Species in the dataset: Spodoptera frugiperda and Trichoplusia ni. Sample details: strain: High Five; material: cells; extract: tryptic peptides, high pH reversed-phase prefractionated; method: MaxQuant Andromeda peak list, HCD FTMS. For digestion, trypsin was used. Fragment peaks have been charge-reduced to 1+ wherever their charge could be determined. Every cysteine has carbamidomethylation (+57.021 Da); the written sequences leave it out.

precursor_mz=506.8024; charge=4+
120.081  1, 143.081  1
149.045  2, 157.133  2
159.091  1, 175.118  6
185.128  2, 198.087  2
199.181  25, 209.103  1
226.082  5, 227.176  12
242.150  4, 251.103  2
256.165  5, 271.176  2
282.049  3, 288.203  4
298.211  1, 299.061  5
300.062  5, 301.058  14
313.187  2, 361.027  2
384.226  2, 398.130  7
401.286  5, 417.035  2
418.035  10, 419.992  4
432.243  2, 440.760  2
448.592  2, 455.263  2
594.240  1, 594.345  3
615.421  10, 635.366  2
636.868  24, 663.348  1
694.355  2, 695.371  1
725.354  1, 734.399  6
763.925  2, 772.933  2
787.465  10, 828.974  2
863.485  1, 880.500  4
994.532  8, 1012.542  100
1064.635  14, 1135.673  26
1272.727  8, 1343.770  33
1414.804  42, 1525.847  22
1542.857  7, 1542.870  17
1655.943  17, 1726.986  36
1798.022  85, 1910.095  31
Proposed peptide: LLAALQAAHAALPAAAARPAR
Estimated confidence: confident, 99%
Elemental formula: C90H154N30O23; Theoretical neutral mass: 2023.1803 Da; Share of listed intensity explained: 58%; Bonds covered: 11 of 20; Protein's organism: Trichoplusia ni; Measured neutral mass: 2023.180 Da
Marked peaks: 143.08 [internal-AA]; 157.13 [internal-LA-CO]; 175.12 [y1+]; 185.13 [internal-LA]; 199.18 [a2+]; 209.10 [internal-AH]; 227.18 [b2+]; 242.15 [internal-LQ]; 256.17 [internal-LAA]; 298.21 [b3+]; 313.19 [internal-ALQ]; 384.23 [internal-AALQ]; 432.24 [y9-NH3++]; 440.76 [y9++]; 448.59 [y14+++]; 636.87 [y13++]; 863.49 [y9-NH3+]; 1064.64 [y11+]; 1135.67 [y12+]; 1272.73 [y13+]; 1343.77 [y14+]; 1414.80 [y15+]; 1525.85 [y16-NH3+]; 1542.86 [y16+]; 1655.94 [y17+]; 1726.99 [y18+]; 1798.02 [y19+]